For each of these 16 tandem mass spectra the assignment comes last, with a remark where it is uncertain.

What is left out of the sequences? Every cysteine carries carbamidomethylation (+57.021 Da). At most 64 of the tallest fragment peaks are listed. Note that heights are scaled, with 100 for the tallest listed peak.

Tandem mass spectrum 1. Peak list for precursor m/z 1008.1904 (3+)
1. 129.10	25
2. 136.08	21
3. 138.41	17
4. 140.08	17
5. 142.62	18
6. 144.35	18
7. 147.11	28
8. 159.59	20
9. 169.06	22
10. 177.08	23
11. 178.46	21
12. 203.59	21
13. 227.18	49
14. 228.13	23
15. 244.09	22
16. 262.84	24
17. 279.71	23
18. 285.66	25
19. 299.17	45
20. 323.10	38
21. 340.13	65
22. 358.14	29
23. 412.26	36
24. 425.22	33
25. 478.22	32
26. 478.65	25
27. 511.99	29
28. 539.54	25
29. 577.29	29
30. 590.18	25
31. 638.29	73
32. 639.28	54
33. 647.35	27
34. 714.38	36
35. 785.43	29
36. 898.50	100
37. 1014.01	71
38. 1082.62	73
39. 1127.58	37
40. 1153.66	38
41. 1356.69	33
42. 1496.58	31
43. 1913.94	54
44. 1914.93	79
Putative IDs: no confident match

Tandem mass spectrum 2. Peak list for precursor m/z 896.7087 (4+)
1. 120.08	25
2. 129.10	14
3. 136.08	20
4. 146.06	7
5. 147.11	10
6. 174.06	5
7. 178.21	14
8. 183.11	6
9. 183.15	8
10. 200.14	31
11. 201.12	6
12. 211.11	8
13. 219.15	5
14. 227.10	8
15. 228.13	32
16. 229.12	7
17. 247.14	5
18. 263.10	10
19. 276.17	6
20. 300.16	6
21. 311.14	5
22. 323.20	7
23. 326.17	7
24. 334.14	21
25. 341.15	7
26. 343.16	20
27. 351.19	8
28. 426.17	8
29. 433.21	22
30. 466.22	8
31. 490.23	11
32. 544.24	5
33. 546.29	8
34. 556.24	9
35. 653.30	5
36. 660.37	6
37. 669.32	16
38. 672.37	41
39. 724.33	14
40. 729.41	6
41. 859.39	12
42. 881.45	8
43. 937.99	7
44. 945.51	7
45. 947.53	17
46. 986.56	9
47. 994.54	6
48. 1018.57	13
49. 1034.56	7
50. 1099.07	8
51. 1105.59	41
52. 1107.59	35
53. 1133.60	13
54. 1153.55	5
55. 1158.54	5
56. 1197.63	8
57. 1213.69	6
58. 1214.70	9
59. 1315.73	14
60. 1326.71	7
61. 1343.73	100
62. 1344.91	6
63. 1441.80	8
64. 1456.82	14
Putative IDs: unknown

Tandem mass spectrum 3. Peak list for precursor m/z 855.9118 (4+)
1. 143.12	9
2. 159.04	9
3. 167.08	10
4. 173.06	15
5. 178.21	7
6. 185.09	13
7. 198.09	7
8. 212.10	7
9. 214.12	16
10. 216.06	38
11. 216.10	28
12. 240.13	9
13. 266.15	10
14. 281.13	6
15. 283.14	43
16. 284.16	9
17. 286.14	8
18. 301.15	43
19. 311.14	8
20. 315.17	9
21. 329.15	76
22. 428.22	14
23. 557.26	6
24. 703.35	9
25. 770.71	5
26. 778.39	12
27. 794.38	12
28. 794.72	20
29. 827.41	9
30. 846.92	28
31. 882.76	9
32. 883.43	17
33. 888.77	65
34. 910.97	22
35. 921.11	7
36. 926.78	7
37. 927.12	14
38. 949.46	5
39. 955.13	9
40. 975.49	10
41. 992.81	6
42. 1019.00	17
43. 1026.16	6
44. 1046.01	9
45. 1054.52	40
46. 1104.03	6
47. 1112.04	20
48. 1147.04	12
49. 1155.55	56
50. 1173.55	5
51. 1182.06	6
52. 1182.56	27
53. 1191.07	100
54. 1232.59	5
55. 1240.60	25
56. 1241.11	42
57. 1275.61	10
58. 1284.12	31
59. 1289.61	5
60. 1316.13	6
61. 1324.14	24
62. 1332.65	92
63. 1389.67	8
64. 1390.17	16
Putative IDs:
#1 (+42.01)-DGIVNTNPSVASDASEKHTNRQPQQVNNNSR with an M+1 precursor - 0.65
#2 (+42.01)-DGIVNTN(+0.98)PSVASDASEKHTNRQPQQVNNNSR - 0.20
#3 (+42.01)-DGIVN(+0.98)TNPSVASDASEKHTNRQPQQVNNNSR - 0.15
The extra dalton could be deamidation or an isotope peak.
Ion assignments for the first candidate:
  167.08 internal-PS-18
  185.09 internal-PS
  198.09 internal-NT-18
  212.10 internal-NP
  214.12 internal-VN
  216.10 internal-NT
  266.15 internal-PSV-18
  284.16 internal-PSV
  315.17 internal-VNT
  557.26 internal-PSVASD
  703.35 y6
  770.71 y20(3+)
  778.39 y13(2+)
  794.38 y21(3+)
  794.72 y21(3+) isotope
  827.41 y22(3+)
  846.92 y14(2+)
  888.77 y24(3+)
  910.97 y15(2+)
  926.78 y25(3+)
  927.12 y25(3+) isotope
  975.49 y16(2+)
  1019.00 y17(2+)
  1046.01 y18-17(2+)
  1054.52 y18(2+)
  1112.04 y19(2+)
  1147.04 y20-17(2+)
  1155.55 y20(2+)
  1173.55 b22-18(2+)
  1182.06 y21-18(2+)
  1182.56 b22(2+)
  1191.07 y21(2+)
  1240.60 y22(2+)
  1241.11 y22(2+) isotope
  1275.61 y23-17(2+)
  1284.12 y23(2+)
  1324.14 y24-17(2+)
  1332.65 y24(2+)
  1389.67 y25(2+)
  1390.17 y25(2+) isotope

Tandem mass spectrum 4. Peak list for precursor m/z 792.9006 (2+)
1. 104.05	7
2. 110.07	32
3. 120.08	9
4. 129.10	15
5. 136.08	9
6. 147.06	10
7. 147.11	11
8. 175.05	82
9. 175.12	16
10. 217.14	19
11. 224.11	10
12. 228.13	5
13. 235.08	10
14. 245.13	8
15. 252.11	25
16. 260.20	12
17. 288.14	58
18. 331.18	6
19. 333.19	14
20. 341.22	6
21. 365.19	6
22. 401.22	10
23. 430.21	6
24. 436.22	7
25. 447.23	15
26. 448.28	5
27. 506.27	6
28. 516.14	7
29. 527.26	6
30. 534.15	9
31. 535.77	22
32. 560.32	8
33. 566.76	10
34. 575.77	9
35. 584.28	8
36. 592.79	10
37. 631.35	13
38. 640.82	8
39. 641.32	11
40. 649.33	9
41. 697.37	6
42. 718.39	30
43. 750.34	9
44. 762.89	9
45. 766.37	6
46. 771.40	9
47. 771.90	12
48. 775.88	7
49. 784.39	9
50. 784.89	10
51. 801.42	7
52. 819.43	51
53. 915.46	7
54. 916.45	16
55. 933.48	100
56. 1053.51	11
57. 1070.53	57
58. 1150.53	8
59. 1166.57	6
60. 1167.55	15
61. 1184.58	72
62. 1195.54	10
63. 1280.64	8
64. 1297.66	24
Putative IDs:
#1 (+42.01)-MIINHNTSAINASR with an M+1 precursor - 0.99
PTMs: acetylation on the N-terminus
Chemical formula: C65H110N22O22S
Ion assignments:
  104.05 Imm-M
  110.07 Imm-H
  175.12 y1
  224.11 internal-NH-28
  228.13 internal-IN
  252.11 internal-NH
  333.19 y3
  341.22 internal-IIN
  365.19 internal-INH
  430.21 y4-17
  447.23 y4
  527.26 y10-17(2+)
  535.77 y10(2+)
  560.32 y5
  584.28 y11-17(2+)
  592.79 y11(2+)
  631.35 y6
  640.82 y12-17(2+)
  641.32 y12-17(2+) isotope
  649.33 y12(2+)
  697.37 y13-17(2+)
  718.39 y7
  801.42 y8-18
  819.43 y8
  915.46 y9-18
  916.45 y9-17
  933.48 y9
  1053.51 y10-17
  1070.53 y10
  1166.57 y11-18
  1167.55 y11-17
  1184.58 y11
  1280.64 y12-17
  1297.66 y12

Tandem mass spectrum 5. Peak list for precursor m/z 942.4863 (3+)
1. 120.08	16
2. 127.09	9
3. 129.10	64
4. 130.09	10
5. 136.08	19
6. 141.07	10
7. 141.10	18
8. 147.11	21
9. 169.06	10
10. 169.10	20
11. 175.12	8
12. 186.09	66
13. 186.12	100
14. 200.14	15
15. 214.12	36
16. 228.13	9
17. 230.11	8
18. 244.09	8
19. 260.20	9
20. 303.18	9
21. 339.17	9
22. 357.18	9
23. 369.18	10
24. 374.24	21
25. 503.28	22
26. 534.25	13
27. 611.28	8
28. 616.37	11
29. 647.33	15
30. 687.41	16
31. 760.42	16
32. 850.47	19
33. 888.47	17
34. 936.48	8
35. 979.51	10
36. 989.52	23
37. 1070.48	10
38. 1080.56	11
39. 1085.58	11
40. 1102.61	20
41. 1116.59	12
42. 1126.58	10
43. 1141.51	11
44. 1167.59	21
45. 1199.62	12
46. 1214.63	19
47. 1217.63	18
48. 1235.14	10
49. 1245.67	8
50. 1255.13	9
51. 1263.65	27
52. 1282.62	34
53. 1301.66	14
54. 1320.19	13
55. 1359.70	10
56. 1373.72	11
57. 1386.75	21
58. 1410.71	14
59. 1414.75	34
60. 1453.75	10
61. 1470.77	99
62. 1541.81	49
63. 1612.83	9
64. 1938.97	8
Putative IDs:
#1 ANLGAFQNRLESIKN(+0.98)STEYAIENLK with an M+1 precursor - 0.99
PTMs: deamidation on N15
Chemical formula: C123H198N34O42
Ion assignments:
  120.08 Imm-F
  129.10 y1-18
  130.09 y1-17
  136.08 Imm-Y
  147.11 y1
  169.06 b2-17
  186.09 b2
  200.14 internal-NL-28
  228.13 internal-NL
  244.09 internal-EN
  260.20 y2
  339.17 b4-17
  357.18 internal-IEN
  374.24 y3
  503.28 y4
  616.37 y5
  687.41 y6
  850.47 y7
  936.48 precursor-17(3+)
  979.51 y8
  1080.56 y9
  1085.58 b10
  1167.59 y10
  1199.62 y20(2+)
  1214.63 b11
  1235.14 y21(2+)
  1255.13 y22-17(2+)
  1263.65 y22(2+)
  1282.62 y11
  1301.66 b12
  1320.19 y23(2+)
  1386.75 a13
  1410.71 y12
  1414.75 b13

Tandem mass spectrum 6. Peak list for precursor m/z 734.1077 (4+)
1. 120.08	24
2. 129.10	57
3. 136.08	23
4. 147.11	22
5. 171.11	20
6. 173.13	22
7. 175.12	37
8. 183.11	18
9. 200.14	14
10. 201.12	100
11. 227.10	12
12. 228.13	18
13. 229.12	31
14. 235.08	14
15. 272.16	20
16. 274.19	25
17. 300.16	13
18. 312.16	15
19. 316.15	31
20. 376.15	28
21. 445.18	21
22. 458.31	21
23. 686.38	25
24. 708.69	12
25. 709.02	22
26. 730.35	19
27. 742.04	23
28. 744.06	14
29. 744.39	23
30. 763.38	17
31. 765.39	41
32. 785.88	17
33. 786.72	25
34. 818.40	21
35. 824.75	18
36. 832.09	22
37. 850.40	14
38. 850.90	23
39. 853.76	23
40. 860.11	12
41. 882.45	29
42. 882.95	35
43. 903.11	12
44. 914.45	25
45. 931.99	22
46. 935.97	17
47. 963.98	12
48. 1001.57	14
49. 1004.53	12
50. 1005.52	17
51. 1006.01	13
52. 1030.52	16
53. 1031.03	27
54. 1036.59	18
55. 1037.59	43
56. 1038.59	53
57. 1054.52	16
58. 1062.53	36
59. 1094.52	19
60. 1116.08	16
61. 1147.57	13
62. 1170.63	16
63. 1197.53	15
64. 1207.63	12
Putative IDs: unassigned

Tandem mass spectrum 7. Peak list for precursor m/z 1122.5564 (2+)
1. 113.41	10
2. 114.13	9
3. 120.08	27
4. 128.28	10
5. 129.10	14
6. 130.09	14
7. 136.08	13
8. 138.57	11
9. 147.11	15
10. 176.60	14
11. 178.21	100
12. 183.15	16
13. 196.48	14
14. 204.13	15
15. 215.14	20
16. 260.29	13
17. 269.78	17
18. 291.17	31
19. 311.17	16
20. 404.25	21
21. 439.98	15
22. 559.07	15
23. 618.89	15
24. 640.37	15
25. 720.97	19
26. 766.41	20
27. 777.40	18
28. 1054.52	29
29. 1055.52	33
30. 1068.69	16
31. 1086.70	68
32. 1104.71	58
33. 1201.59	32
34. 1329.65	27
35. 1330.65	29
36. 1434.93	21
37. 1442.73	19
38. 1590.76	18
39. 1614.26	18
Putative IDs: no reliable match

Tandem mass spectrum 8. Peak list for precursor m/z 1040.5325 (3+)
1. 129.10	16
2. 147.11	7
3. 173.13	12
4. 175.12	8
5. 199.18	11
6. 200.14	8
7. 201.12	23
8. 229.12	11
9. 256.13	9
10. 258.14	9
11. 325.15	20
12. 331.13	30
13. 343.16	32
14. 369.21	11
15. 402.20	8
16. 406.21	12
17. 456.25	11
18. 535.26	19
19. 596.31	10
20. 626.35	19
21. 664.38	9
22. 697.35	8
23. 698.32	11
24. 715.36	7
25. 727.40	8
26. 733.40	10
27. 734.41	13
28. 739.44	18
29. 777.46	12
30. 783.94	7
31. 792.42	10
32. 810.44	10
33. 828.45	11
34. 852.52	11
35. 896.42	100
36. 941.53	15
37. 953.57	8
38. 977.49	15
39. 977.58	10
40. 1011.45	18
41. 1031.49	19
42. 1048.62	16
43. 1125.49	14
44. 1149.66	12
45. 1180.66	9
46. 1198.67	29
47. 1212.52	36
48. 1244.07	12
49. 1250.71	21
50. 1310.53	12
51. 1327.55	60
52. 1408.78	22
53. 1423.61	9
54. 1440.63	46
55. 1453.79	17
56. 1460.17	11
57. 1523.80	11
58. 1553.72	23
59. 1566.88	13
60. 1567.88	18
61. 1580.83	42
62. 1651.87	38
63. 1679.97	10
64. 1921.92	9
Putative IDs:
#1 EVNLSATLIKEPSAIIIDSNDPTYQ(+0.98)MQK - 0.85
#2 EVNLSATLIKEPSAIIIDSNDPTYQMQ(+0.98)K - 0.10
Too few site-determining ions to place the modification firmly.
PTMs: deamidation on Q25
Chemical formula: C136H223N33O48S
Ion assignments for the first candidate:
  129.10 y1-18
  147.11 y1
  201.12 a2
  229.12 b2
  256.13 internal-PSA
  258.14 y2-17
  325.15 b3-18
  343.16 b3
  369.21 internal-PSAI
  406.21 y3
  456.25 b4
  535.26 y4
  596.31 b6-18
  697.35 b7-18
  698.32 y5
  715.36 b7
  727.40 b14(2+)
  783.94 b15(2+)
  810.44 b8-18
  828.45 b8
  896.42 y7
  941.53 b9
  1011.45 y8
  1125.49 y9
  1180.66 b11-18
  1198.67 b11
  1212.52 y10
  1310.53 y11-17
  1327.55 y11
  1423.61 y12-17
  1440.63 y12
  1453.79 b14
  1553.72 y13
  1566.88 b15
  1567.88 b15 isotope
  1679.97 b16
  1921.92 y17

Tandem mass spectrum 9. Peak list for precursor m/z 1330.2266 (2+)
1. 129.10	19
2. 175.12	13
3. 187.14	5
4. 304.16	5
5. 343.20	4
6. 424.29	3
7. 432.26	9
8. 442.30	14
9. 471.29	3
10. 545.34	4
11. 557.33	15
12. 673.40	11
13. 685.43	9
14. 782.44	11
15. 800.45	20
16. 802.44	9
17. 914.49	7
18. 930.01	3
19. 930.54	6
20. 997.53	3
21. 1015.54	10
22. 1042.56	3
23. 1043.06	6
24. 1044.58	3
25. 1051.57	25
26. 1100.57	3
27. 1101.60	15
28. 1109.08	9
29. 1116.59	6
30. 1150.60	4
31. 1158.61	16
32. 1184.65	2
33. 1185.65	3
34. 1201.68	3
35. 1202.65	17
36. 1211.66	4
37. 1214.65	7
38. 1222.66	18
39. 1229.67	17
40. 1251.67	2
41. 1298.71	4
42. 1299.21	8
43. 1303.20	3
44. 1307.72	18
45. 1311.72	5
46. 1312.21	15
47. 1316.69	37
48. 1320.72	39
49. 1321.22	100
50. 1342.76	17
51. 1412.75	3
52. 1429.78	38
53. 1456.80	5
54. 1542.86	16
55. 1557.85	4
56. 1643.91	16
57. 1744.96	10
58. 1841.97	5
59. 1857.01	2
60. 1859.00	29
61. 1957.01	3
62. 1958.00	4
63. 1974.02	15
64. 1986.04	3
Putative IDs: no reliable match

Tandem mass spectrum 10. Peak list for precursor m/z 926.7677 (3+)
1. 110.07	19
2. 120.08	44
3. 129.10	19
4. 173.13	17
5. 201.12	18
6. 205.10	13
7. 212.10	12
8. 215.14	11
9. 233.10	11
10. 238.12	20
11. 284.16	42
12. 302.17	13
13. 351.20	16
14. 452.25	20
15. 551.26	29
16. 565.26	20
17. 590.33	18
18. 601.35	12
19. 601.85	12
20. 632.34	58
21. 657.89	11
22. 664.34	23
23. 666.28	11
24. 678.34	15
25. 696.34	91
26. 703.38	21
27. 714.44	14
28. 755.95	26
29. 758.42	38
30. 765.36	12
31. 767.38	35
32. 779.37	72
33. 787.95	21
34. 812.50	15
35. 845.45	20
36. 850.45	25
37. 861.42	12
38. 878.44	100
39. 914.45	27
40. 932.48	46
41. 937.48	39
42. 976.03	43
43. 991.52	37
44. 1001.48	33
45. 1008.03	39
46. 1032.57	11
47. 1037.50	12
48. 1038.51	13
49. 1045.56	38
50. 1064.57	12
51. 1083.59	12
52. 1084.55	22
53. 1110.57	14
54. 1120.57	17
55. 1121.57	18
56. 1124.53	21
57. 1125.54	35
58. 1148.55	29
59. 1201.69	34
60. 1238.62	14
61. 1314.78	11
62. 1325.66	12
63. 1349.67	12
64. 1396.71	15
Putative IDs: no reliable match

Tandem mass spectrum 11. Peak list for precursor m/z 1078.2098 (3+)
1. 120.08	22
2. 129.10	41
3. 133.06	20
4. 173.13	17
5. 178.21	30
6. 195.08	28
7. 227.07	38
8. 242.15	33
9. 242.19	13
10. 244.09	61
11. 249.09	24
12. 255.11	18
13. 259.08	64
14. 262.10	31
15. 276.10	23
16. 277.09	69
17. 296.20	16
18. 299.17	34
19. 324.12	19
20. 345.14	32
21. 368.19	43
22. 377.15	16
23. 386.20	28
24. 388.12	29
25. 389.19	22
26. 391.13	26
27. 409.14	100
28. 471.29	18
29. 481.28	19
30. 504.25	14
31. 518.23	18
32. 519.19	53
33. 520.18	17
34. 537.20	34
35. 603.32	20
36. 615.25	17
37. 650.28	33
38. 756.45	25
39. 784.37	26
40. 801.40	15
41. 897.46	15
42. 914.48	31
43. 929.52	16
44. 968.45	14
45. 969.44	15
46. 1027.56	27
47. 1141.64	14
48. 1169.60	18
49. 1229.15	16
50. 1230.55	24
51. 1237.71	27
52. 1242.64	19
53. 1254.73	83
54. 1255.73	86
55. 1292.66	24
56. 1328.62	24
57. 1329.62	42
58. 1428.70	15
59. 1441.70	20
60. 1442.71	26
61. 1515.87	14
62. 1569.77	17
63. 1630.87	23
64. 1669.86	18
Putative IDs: not identified

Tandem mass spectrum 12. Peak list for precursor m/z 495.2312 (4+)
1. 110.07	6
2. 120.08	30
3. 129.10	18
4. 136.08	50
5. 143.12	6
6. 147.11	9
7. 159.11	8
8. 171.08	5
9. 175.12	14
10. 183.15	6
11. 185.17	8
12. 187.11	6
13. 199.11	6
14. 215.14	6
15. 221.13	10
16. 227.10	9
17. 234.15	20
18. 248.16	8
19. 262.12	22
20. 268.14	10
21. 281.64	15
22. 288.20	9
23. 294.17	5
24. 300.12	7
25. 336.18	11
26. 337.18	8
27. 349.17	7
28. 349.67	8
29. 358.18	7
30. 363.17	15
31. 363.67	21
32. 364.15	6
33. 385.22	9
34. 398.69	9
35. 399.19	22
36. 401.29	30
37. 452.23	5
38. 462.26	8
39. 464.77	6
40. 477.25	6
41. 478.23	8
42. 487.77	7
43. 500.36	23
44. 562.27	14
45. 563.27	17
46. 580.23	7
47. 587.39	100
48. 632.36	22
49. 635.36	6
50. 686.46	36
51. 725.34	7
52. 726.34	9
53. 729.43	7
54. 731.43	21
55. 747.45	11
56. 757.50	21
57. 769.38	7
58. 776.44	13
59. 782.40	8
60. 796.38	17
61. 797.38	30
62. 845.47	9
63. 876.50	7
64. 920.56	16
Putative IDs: unassigned

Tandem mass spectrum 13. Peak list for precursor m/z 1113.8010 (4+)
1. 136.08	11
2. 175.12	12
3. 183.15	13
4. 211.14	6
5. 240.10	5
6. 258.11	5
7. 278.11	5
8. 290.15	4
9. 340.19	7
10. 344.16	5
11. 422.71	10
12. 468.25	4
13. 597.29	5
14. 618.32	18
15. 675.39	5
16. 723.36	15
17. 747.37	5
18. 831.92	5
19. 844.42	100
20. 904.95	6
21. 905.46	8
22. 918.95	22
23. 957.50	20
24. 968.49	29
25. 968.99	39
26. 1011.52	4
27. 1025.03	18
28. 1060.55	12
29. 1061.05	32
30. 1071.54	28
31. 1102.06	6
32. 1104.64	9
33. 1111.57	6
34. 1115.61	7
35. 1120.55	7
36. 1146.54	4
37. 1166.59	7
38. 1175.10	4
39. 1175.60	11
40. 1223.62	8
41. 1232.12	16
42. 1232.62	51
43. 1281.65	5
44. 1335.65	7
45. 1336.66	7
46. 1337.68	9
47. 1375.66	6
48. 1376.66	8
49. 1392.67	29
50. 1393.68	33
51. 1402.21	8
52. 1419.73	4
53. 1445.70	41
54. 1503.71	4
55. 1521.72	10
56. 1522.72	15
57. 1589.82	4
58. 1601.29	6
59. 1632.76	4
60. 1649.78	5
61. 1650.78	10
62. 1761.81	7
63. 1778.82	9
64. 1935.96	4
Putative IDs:
#1 (-17.03)-QVTLGDETHRLPDPFFVLATQNPIEQEGTYNLPESQLDR with an M+1 precursor - 0.60
#2 (-17.03)-QVTLGDETHRLPDPFFVLATQN(+0.98)PIEQEGTYNLPESQLDR - 0.25
#3 something unlisted - 0.15
The extra dalton could be deamidation or an isotope peak.
Ion assignments for the first candidate:
  136.08 Imm-Y
  175.12 y1
  183.15 internal-LP-28
  211.14 internal-LP
  240.10 internal-EQ-18
  258.11 internal-EQ
  278.11 internal-YN
  290.15 y2
  340.19 internal-PIE
  344.16 internal-TQN
  422.71 y7(2+)
  468.25 internal-PIEQ
  597.29 b6
  618.32 y5
  675.39 internal-PFFVLA
  723.36 b13(2+)
  747.37 y6
  844.42 y7
  918.95 b16(2+)
  957.50 y8
  968.49 b17(2+)
  968.99 b17(2+) isotope
  1025.03 b18(2+)
  1060.55 b19(2+)
  1061.05 b19(2+) isotope
  1071.54 y9
  1102.06 b20-18(2+)
  1120.55 b10
  1175.10 b21(2+)
  1175.60 b21(2+) isotope
  1232.12 b22(2+)
  1232.62 b22(2+) isotope
  1335.65 y11
  1336.66 y11 isotope
  1337.68 y11 2nd isotope
  1392.67 y12
  1393.68 y12 isotope
  1445.70 b13
  1521.72 y13
  1522.72 y13 isotope
  1601.29 y28-17(2+)
  1632.76 y14-17
  1649.78 y14
  1650.78 y14 isotope
  1761.81 y15-17
  1778.82 y15
  1935.96 b17

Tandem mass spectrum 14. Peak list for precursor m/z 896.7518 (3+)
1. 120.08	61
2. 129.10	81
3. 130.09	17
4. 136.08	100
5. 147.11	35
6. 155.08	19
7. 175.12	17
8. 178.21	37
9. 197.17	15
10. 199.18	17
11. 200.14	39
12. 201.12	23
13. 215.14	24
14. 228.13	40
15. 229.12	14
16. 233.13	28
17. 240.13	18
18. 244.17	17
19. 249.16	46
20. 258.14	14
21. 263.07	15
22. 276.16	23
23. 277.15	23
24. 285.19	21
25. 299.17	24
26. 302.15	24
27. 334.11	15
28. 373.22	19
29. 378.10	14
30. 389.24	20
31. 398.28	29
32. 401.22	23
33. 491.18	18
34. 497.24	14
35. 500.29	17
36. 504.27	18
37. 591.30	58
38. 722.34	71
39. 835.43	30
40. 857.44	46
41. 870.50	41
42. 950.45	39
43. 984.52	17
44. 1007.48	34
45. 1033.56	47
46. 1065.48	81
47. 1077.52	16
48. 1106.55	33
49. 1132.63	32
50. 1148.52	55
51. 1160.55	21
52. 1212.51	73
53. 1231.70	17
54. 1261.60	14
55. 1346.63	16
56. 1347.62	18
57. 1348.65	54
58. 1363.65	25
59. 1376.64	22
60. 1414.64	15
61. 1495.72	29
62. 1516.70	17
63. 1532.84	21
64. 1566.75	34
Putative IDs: no confident match

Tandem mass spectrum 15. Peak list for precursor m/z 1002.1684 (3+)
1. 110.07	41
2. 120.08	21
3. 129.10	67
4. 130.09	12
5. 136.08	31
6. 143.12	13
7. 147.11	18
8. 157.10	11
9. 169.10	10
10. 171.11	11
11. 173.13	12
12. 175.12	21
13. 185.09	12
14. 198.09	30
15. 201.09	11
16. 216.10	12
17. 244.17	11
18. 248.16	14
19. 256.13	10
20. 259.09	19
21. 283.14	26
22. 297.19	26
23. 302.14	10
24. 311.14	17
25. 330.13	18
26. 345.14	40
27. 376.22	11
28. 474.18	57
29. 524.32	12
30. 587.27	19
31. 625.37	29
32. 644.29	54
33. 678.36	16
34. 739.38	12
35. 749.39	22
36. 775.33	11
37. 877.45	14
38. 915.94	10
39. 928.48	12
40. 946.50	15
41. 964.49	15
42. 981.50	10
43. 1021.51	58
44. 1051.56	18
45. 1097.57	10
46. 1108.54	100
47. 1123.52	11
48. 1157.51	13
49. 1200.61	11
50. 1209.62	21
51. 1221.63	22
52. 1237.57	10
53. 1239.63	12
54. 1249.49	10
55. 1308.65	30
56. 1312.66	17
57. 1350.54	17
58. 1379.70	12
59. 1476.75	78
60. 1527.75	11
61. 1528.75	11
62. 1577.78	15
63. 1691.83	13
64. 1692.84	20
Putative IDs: no confident match

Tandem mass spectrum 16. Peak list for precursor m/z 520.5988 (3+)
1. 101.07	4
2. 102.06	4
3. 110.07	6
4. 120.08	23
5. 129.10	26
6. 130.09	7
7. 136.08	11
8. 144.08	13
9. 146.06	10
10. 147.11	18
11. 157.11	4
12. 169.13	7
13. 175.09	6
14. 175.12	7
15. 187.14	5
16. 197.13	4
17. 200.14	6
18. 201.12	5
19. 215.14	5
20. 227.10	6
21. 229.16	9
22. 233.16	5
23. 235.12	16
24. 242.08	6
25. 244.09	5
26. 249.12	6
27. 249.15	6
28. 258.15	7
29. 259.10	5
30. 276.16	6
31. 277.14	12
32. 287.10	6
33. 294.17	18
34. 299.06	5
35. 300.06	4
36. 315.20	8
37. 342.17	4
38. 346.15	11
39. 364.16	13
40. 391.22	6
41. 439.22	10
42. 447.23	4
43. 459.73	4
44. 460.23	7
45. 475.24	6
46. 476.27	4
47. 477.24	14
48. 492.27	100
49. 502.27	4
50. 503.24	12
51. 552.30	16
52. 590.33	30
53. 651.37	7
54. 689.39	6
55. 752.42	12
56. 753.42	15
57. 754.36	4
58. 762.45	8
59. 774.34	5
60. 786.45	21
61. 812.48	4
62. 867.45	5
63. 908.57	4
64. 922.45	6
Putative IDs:
#1 LTNENW(+15.99)PVLTNSR - 0.99
PTMs: oxidation on W6
Chemical formula: C67H106N20O23
Ion assignments:
  102.06 Imm-E
  157.11 y1-18
  175.12 y1
  187.14 a2
  197.13 b2-18
  215.14 b2
  477.24 y4
  590.33 y5
  689.39 y6
  774.34 b6
  786.45 y7

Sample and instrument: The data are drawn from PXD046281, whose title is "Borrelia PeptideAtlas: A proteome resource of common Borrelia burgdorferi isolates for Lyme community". Organism of origin: Borreliella burgdorferi. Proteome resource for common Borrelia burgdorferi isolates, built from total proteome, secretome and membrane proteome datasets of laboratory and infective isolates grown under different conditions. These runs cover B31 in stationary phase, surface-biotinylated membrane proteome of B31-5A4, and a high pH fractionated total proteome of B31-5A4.